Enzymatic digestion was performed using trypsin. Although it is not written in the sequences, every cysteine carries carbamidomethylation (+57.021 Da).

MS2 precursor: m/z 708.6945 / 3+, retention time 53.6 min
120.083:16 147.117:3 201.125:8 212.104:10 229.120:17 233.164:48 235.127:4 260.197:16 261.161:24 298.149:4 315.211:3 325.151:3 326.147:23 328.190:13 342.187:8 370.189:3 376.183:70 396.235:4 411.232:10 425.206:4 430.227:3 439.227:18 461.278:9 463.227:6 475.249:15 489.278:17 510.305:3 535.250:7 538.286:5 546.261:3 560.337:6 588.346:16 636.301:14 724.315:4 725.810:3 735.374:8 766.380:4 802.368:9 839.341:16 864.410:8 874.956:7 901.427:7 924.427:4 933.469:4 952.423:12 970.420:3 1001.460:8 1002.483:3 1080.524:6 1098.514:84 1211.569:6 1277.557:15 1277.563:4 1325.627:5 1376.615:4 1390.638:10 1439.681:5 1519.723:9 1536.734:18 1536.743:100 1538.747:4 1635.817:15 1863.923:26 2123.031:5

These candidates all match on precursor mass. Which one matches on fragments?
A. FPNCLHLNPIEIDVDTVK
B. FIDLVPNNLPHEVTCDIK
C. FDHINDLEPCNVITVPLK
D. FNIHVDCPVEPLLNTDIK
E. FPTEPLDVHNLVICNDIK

The answer is FIDLVPNNLPHEVTCDIK, option B.

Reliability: near certain
Annotated peaks: 120.083 -> imm. F, 147.117 -> y1, 201.125 -> internal-VT, 212.104 -> internal-PN, 229.120 -> internal-ID, 233.164 -> a2, 260.197 -> y2, 261.161 -> b2, 326.147 -> internal-PNN, 328.190 -> internal-DLV, 376.183 -> b3, 439.227 -> internal-PNNL, 461.278 -> a4, 463.227 -> internal-PHEV, 489.278 -> b4, 535.250 -> y4, 560.337 -> a5, 588.346 -> b5, 636.301 -> y5, 724.315 -> internal-PHEVTC, 735.374 -> y6, 864.410 -> y7, 874.956 -> y15++, 924.427 -> b16-NH3++, 1001.460 -> y8, 1080.524 -> y9-H2O, 1098.514 -> y9, 1211.569 -> y10, 1325.627 -> y11, 1439.681 -> y12, 1519.723 -> y13-NH3, 1536.743 -> y13, 1635.817 -> y14, 1863.923 -> y16